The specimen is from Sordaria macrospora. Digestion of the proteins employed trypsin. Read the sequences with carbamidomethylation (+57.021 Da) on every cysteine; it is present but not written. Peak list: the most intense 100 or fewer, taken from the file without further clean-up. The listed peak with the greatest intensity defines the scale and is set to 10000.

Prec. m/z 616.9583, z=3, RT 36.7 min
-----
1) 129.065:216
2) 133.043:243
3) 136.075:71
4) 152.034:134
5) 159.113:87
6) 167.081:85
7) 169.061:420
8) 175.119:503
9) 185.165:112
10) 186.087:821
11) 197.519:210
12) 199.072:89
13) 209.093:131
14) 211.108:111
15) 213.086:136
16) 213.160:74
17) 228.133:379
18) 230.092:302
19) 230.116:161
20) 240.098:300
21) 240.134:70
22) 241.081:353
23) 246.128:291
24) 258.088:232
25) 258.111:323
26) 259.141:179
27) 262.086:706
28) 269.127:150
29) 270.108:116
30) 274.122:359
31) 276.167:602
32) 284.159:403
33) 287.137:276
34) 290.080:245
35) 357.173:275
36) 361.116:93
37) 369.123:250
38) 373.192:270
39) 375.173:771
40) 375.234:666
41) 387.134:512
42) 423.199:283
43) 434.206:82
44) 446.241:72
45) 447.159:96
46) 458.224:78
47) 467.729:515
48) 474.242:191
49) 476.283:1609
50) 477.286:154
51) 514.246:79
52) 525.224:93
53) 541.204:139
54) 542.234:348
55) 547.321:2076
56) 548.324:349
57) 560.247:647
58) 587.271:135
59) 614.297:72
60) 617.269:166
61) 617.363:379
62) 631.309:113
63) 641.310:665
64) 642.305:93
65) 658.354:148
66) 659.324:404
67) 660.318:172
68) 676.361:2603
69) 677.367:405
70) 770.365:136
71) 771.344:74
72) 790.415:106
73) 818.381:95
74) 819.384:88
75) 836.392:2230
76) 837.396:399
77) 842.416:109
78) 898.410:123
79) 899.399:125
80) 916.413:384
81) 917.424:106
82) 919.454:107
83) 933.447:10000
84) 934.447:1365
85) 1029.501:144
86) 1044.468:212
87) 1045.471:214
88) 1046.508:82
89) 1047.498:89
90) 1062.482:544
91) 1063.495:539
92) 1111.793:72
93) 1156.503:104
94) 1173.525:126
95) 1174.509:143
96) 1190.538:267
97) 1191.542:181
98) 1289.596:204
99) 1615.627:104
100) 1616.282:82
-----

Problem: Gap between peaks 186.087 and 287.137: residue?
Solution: It works out to 101.050, which fits threonine (T) (residue mass 101.048).

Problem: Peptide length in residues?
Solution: A total of 16 residues.

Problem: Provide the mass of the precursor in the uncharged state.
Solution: From (m/z − 1.00728) × 3 we get 1847.853 Da.

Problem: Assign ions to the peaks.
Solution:
133.043 imm. C(cam)
169.061 b2-NH3
175.119 y1
185.165 LV-CO internal
186.087 b2
213.160 LV internal
228.133 VQ internal
230.116 QT internal
240.098 QE-H2O internal
246.128 CL-CO internal
258.111 QE internal
259.141 a3
262.086 TC internal
269.127 b3-H2O
270.108 b3-NH3
274.122 CL internal
276.167 y2
287.137 b3
290.080 CE internal
361.116 CEA internal
369.123 EPC-H2O internal
373.192 CLV internal
375.173 TCL internal
375.234 y3
387.134 EPC internal
447.159 b4
458.224 y8-H2O++
474.242 TCLV internal
476.283 y4
477.286 y4 iso1
542.234 b5-H2O
547.321 y5
548.324 y5 iso1
560.247 b5
587.271 y10-NH3++
641.310 b6-H2O
658.354 y6-H2O
659.324 b6
676.361 y6
677.367 y6 iso1
770.365 b7-NH3
818.381 y7-H2O
819.384 y7-H2O iso1
836.392 y7
837.396 y7 iso1
898.410 b8-H2O
899.399 b8-NH3
916.413 b8
917.424 b8 iso1
933.447 y8
934.447 y8 iso1
1044.468 y9-H2O
1045.471 y9-NH3
1062.482 y9
1190.538 y10
1191.542 y10 iso1
1289.596 y11

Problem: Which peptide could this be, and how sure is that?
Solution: GQTCLVQEPCEATVTR
Assignment confidence: 99%

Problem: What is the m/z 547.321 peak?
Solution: The ion y5 gives the peak at m/z 547.321; it corresponds to the last 5 residues (ATVTR), charge 1+.

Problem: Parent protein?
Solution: FAD dependent oxidoreductase domain-containing protein (SMACR_02862, A0A8S8ZS38), residues 245 to 260.

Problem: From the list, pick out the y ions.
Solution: y1, y2, y3, y4, y5, y6, y7, y8, y9, y10 and y11.